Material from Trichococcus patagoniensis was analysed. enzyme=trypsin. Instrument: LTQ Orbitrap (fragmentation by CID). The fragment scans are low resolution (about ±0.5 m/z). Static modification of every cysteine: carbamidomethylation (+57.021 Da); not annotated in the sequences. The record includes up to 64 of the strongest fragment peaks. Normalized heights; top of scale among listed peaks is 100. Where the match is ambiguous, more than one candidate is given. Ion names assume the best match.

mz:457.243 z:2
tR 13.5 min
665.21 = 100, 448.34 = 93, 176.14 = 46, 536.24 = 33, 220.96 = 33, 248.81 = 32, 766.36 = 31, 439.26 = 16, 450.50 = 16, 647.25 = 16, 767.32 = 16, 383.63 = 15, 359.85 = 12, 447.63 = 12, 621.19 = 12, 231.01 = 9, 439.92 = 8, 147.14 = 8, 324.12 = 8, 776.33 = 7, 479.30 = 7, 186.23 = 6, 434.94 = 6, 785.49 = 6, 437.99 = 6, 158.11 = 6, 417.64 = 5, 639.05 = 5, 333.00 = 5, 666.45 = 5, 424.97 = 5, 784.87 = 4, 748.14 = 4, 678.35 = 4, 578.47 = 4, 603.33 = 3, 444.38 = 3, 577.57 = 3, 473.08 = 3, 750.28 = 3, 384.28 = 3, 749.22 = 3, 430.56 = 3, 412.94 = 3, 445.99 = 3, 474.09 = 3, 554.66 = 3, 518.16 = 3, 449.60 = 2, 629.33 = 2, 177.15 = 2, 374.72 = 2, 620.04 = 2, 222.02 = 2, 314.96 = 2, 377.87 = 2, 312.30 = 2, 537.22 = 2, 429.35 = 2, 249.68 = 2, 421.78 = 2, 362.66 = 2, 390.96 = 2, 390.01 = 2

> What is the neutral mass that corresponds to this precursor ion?
M = (m/z − 1.00728) × 2 = 912.471 Da.

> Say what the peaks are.
147.14,y_1
220.96,a_2
231.01,b_2-H2O
248.81,b_2
383.63,y_7++
448.34,prec-H2O++
479.30,y_4
536.24,y_5
537.22,y_5 isotope
621.19,b_6-H2O
647.25,y_6-H2O
665.21,y_6
750.28,b_7-NH3
766.36,y_7

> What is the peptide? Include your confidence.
{"FTEGGFKK": "99%"}

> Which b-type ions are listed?
b2.

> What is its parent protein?
Isocitrate dehydrogenase [NADP] (C8U37_101225, A0A2T5IRE4), residues 227 to 234.

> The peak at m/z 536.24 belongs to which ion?
m/z 536.24 is assigned as y_5, that is, the last 5 residues (GGFKK), charge 1+.

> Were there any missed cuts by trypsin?
The number of missed sites is 1: after K7.